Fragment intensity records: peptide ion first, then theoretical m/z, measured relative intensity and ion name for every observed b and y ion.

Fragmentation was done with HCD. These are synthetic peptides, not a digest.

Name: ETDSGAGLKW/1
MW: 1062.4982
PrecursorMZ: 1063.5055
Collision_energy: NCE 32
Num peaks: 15
231.098 35 b2
333.192 999 y2
346.124 44 b3
433.157 61 b4
446.276 131 y3
490.178 97 b5
503.298 300 y4
561.215 133 b6
574.335 126 y5
618.237 606 b7
631.356 192 y6
718.388 379 y7
731.321 271 b8
833.415 93 y8
859.416 80 b9

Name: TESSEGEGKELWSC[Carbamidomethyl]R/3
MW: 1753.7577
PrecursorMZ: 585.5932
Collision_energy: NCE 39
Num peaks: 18
175.119 999 y1
231.098 540 b2
318.130 125 b3
335.150 138 y2
422.182 639 y3
518.256 190 y8 2+
608.261 849 y4
611.288 191 y10 2+
675.809 127 y11 2+
719.325 137 y12 2+
721.345 673 y5
762.841 143 y13 2+
850.388 748 y6
978.483 134 y7
1035.504 607 y8
1164.547 137 y9
1221.568 280 y10
1350.611 90 y11

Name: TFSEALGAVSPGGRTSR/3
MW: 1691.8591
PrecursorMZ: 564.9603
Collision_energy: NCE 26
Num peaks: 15
175.119 83 y1
249.123 190 b2
336.155 43 b3
409.217 25 y8 2+
458.752 60 y9 2+
465.198 33 b4
494.270 87 y10 2+
522.781 544 y11 2+
536.235 39 b5
579.323 314 y12 2+
614.841 277 y13 2+
649.319 45 b6
679.363 142 y14 2+
706.341 43 b7
722.879 999 y15 2+

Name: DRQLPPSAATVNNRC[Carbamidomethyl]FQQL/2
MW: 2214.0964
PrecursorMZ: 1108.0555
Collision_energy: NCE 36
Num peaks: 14
272.135 250 b2
400.194 220 b3
513.278 393 b4
610.331 62 b5
760.900 86 b14 2+
794.416 129 b7
851.920 390 y15 2+
865.453 107 b8
936.490 85 b9
978.479 105 b17 2+
1037.537 88 b10
1042.508 113 b18 2+
1050.542 999 y18 2+
1364.692 62 b13